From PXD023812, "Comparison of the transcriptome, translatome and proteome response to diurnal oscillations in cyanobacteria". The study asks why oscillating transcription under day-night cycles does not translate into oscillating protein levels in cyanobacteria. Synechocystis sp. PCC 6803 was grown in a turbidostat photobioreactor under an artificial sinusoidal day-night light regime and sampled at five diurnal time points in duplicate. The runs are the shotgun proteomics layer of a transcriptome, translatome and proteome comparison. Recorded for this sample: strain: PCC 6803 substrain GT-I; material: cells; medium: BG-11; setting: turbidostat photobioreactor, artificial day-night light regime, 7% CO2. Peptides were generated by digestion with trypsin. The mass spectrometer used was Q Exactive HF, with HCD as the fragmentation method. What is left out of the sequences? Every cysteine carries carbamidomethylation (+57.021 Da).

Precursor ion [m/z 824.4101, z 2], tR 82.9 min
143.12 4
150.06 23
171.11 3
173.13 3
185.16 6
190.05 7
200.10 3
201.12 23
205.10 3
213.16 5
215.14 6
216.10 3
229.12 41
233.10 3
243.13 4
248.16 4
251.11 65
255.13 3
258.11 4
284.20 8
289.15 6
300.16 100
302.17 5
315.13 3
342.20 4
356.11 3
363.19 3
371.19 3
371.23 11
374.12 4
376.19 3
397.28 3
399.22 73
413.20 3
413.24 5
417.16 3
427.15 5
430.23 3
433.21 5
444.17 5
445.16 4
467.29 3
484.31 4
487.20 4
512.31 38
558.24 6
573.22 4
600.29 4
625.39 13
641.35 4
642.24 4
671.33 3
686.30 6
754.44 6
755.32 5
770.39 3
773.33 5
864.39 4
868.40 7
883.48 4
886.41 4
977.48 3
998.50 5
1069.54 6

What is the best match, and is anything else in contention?
DLAVIIEEN[Deamidated]AQSLTM
Confidence in the match: 99%

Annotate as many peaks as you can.
m/z 150.06: y1
m/z 251.11: y2
m/z 229.12: b2
m/z 300.16: b3
m/z 399.22: b4
m/z 512.31: b5
m/z 625.39: b6
m/z 754.44: b7
m/z 883.48: b8
m/z 998.50: b9
m/z 1069.54: b10
m/z 233.10: y2-H2O
m/z 433.21: y4-H2O
m/z 201.12: a2
m/z 371.23: a4
m/z 484.31: a5
m/z 143.12: int(AV-CO)
m/z 171.11: int(AV)
m/z 185.16: int(VI-CO)
m/z 200.10: int(AQ)
m/z 213.16: int(VI)
m/z 215.14: int(LT)
m/z 216.10: int(QS)
m/z 243.13: int(IE)
m/z 284.20: int(LAV)
m/z 302.17: int(SLT)
m/z 315.13: int(N[Deamidated]AQ)
m/z 356.11: int(EEN[Deamidated]-H2O)
m/z 374.12: int(EEN[Deamidated])
m/z 397.28: int(LAVI)
m/z 430.23: int(QSLT)
m/z 444.17: int(EN[Deamidated]AQ)
m/z 445.16: int(EEN[Deamidated]A)
m/z 487.20: int(IEEN[Deamidated])

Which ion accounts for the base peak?
Ion b3 is the peak at m/z 300.16: the first 3 residues (DLA), charge 1+.

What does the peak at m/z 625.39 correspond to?
m/z 625.39: b6, the first 6 residues (DLAVII), charge 1+.

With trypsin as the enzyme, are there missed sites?
No missed cleavages.